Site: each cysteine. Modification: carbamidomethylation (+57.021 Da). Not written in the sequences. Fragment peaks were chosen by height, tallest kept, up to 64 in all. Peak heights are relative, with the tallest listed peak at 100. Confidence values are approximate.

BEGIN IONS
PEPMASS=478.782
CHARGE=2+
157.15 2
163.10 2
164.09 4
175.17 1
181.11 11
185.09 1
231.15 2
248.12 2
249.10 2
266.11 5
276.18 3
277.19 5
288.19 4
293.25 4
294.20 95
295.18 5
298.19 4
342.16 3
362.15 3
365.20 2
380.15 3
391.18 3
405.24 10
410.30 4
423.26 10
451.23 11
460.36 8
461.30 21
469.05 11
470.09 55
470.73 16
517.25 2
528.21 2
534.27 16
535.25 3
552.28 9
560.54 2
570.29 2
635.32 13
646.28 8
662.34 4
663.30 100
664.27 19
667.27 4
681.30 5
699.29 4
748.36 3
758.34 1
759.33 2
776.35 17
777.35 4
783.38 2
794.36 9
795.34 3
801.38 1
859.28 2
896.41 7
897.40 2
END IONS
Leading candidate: R[Label:13C(6)]LEEELR[Label:13C(6)]
Confidence: 80%
Alternative assignments: R[Label:13C(6)]LEEEIR[Label:13C(6)] - 15%
Measured neutral mass: 955.549 Da
Peak assignments for the leading candidate: y1-H2O (163.10) | y1-NH3 (164.09) | y1 (181.11) | y2-NH3 (277.19) | y2 (294.20) | b3 (405.24) | y3 (423.26) | p-H2O^2+ (470.09) | p-NH3^2+ (470.73) | b4-NH3 (517.25) | b4 (534.27) | y4 (552.28) | a5 (635.32) | b5-NH3 (646.28) | b5 (663.30) | y5 (681.30) | a6 (748.36) | b6-H2O (758.34) | b6-NH3 (759.33) | b6 (776.35) | y6 (794.36) | y6 isotope (795.34)

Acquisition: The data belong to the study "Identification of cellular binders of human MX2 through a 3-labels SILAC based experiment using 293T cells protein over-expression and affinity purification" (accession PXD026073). In terms of species, the sample is from Homo sapiens. Recorded for this sample: strain: 293T; material: cell lysate; extract: streptavidin affinity purification. enzyme=trypsin. MS instrument: LTQ Orbitrap Velos. Fragment tolerance: 0.5 m/z.